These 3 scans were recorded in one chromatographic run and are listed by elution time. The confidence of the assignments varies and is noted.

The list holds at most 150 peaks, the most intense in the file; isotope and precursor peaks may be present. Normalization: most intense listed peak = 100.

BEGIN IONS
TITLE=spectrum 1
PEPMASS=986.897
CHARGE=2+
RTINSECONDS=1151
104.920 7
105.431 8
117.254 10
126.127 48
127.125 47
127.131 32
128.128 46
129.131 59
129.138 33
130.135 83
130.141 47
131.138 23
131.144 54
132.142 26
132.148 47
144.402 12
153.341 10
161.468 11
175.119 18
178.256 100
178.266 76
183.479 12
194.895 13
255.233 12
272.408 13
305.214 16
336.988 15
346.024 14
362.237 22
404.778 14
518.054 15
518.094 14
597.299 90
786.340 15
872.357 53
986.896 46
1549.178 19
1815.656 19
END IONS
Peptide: unidentified
Precursor neutral mass: 1971.779 Da

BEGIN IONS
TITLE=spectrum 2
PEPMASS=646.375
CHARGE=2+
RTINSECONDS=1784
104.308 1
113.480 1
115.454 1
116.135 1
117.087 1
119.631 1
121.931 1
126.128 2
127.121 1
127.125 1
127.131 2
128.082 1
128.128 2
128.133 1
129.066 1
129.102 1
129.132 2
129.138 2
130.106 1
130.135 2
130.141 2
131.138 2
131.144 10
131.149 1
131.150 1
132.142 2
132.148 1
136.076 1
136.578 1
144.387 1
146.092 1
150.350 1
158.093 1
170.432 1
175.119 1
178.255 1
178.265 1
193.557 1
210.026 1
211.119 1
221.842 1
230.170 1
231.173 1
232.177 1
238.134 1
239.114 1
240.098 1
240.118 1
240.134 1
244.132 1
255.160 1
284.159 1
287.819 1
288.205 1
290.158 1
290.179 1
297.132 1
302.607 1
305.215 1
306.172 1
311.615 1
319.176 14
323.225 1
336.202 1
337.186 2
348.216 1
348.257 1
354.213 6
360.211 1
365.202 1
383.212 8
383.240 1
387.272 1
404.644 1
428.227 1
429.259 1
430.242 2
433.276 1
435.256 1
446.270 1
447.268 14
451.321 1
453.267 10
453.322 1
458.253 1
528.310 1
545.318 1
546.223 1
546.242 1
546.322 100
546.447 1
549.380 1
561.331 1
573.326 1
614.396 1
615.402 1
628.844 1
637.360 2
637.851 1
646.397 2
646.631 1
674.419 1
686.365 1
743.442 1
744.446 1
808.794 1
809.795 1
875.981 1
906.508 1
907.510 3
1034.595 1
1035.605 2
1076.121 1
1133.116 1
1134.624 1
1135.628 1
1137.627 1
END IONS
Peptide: unidentified
Precursor neutral mass: 1290.735 Da

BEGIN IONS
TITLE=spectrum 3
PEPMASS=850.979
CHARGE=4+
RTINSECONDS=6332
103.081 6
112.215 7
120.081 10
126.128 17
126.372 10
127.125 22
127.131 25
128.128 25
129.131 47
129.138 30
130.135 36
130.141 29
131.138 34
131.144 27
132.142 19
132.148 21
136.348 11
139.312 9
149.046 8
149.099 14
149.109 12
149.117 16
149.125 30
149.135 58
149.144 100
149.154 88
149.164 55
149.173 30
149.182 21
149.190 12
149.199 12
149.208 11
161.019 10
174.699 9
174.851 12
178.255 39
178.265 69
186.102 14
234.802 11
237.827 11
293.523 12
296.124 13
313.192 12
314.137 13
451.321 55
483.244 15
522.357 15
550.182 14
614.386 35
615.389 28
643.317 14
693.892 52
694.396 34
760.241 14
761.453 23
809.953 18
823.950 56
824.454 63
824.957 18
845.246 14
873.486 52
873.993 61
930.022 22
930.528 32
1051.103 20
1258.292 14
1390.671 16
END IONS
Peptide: (tmtpro)-LK(tmtpro)EYDEPYVLLQNPESLFYK(tmtpro)
Posterior probability: 0.90
Calculated monoisotopic mass: 3399.8788 Da; Matched intensity: 51%; Precursor neutral mass: 3399.887 Da; Residues whose order the peaks leave open: L1-E6, P7-Y8, L11-L17
Identified fragments: 824.45 -> b8++ M+1, 873.99 -> b9++ M+1, 823.95 -> b8++, 451.32 -> y1, 693.89 -> b6++, 873.49 -> b9++, 129.13 -> tag reporter, 130.14 -> tag reporter, 614.39 -> y2, 131.14 -> tag reporter, 694.40 -> b6++ M+1, 930.53 -> b10++ M+1, 129.14 -> tag reporter, 130.14 -> tag reporter, 615.39 -> y2 M+1, 131.14 -> tag reporter, 128.13 -> tag reporter, 127.13 -> tag reporter, 761.45 -> y3, 930.02 -> b10++, 127.13 -> tag reporter, 132.15 -> tag reporter, 132.14 -> tag reporter, 824.96 -> b8++ M+2, 126.13 -> tag reporter, 314.14 -> internal PES, 296.12 -> internal PES-H2O, 120.08 -> Imm-F

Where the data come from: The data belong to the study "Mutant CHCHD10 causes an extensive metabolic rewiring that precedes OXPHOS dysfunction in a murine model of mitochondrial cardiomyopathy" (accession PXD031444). The sample was taken from Mus musculus. Sample conditions: material: heart. Digestion enzyme: trypsin. MS instrument: Orbitrap Fusion Lumos | fragmentation: HCD.